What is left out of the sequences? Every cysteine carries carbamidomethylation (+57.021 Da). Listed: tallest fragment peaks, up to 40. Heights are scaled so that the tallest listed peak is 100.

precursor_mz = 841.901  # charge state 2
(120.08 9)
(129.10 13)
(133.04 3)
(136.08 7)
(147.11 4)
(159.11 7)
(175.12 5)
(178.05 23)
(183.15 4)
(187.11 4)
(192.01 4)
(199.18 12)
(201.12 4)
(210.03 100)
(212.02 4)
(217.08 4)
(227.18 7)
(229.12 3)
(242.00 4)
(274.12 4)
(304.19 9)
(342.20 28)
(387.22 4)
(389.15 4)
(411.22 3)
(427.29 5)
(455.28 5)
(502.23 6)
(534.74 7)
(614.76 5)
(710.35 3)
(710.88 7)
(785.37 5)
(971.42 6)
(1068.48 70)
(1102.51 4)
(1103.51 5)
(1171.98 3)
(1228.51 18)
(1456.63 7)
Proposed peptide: LLDLCPGECSLYSR
Confidence: firm, 99%
Other possibilities: none
Mods: only the fixed ones
Elemental formula: C71H115N19O24S2
Calculated mass: 1681.7804 Da
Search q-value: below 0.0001
Stretches of unproven order: G7-E8, C9-S13
What each peak is: 133.04 [imm C(cam)]; 136.08 [imm Y]; 175.12 [y_1+]; 199.18 [a_2+]; 201.12 [int. SL]; 227.18 [b_2+]; 229.12 [int. LD]; 274.12 [int. LC]; 342.20 [b_3+]; 389.15 [int. DLC]; 427.29 [a_4+]; 455.28 [b_4+]; 502.23 [int. LDLC]; 534.74 [y_9++]; 614.76 [y_10++]; 785.37 [y_6+]; 971.42 [y_8+]; 1068.48 [y_9+]; 1228.51 [y_10+]; 1456.63 [y_12+]

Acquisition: Species of origin: Arabidopsis thaliana. Sample details: material: seedlings, GFP immunoprecipitate. Protease used: trypsin. Instrument = Q Exactive Plus.